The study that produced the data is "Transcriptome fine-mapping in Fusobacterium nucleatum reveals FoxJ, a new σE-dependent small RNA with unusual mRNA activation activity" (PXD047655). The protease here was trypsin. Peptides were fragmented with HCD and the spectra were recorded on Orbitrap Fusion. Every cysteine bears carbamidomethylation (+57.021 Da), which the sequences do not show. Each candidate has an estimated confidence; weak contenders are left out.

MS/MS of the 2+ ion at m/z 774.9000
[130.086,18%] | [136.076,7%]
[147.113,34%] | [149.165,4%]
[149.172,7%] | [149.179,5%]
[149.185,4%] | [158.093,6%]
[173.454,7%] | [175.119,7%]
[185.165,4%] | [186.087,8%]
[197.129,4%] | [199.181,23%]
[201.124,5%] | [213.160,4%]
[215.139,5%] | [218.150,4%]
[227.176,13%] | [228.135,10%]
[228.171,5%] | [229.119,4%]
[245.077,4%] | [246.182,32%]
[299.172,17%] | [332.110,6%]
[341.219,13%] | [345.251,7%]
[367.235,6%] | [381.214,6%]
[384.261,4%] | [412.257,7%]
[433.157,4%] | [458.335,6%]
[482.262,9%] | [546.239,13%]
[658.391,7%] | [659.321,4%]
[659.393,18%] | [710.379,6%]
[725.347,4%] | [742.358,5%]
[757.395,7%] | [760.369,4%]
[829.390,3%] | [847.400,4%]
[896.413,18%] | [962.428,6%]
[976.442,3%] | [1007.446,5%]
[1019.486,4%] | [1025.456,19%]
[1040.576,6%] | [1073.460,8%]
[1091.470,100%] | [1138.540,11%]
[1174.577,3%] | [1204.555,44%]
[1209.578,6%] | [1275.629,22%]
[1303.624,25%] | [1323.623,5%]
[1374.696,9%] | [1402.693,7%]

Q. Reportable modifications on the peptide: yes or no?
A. No.

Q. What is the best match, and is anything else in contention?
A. EIREMTSEDLVVK
P(correct): 99%

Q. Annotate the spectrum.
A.
b9	1091.470
b10	1204.555
y1	147.113
y2	246.182
b11	1303.624
a11	1275.629
y1-NH3	130.086
b9++	546.239
a12	1374.696
b9-H2O	1073.460
y3	345.251
b12	1402.693
y4	458.335
SED internal	332.110
y12++	710.379
b6-H2O	742.358
a2	215.139
DL-CO internal	201.124
y2-H2O	228.171
LV internal	213.160
LV-CO internal	185.165
b6	760.369
b7	847.400
ED internal	245.077
b5	659.321
TSED internal	433.157
DL internal	229.119
b8	976.442
b7-H2O	829.390
Looks chimeric with: ILNALEGNNETYAK, 2+, precursor 775.40. Ions: y2 218.150, b2 227.176, b3 341.219, y3 381.214, b4 412.257, y4 482.262, y6 725.347, y8 896.413, y9 1025.456, y10 1138.540, y11 1209.578, y12 1323.623